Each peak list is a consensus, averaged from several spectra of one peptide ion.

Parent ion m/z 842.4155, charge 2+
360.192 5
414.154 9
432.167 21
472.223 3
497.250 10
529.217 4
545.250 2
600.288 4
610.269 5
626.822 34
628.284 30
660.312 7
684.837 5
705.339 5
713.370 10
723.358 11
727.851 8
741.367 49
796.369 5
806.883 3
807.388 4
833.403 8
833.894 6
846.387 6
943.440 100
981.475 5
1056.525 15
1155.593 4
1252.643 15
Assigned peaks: 360.19 (y3), 414.15 (b5-H2O), 432.17 (b5), 472.22 (y7++), 497.25 (y4), 529.22 (b6), 600.29 (a7), 610.27 (b7-H2O), 626.82 (y10++), 628.28 (b7), 660.31 (y5), 713.37 (a8), 723.36 (b8-H2O), 727.85 (y12++), 741.37 (b8), 806.88 (y14++), 807.39 (y14++ 13C), 833.40 (prec-H2O++), 833.89 (prec-NH3++), 846.39 (y6), 943.44 (y7), 1056.53 (y8), 1155.59 (y9), 1252.64 (y10)
Best match: ASASDPVIPWYHANR
How sure: very strong
PTMs: none
Molecular formula: C76H110N22O22
Calculated mass: 1682.8165 Da
Matched intensity: 94%

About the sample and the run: The sample originates from Zea mays. Acquired with CID fragmentation.